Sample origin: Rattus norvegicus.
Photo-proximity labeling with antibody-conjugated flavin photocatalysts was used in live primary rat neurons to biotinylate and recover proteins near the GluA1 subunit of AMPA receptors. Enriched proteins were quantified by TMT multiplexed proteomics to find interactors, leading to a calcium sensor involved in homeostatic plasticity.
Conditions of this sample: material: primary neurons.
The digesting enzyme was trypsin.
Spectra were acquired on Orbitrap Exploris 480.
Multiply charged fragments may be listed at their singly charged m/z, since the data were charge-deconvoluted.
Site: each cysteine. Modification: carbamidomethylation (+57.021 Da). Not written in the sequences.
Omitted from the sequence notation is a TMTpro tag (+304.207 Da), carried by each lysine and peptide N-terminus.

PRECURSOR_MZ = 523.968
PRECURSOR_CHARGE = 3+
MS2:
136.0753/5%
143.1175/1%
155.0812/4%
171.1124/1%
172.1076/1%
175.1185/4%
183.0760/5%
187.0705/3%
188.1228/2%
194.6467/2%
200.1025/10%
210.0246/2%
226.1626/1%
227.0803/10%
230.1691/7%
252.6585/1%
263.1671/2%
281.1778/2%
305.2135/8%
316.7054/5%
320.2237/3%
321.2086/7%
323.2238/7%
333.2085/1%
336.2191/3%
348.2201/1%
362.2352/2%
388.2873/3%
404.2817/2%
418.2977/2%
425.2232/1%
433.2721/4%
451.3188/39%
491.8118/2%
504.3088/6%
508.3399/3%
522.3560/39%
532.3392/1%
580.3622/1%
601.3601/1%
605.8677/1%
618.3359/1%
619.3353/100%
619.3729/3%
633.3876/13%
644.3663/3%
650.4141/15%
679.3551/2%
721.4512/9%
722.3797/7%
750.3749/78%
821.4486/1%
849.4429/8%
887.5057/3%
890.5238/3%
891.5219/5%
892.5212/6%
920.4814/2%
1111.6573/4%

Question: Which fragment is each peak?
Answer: y1 +K (451.3188); y1^2 (226.1626); y2 +A (522.3560); y3 +Q (650.4141); y4 +A (721.4512); b1 +G (362.2352); b2 +A (433.2721); b3 +A (504.3088); b4 +D (619.3353); b5 +M (750.3749); b6 +V (849.4429); b7 +A (920.4814); y3-NH3 (633.3876); a5 (722.3797); a6 (821.4486); internal VA-CO (143.1175); internal VA (171.1124); internal AQ-CO (172.1076); internal AD (187.0705); internal AQ (200.1025); tag ion (305.2135)

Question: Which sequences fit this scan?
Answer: GAADMVAQAK
Estimated confidence: almost certain, 99%

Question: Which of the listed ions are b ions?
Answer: b1, b2, b3, b4, b5, b6 and b7.

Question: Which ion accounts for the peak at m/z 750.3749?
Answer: The signal at m/z 750.3749 is annotated b5: the first 5 residues (GAADM), charge 1+.

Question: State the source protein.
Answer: Dihydropyrimidinase-related protein 4 (Dpysl4, Q62951), residues 251 to 260.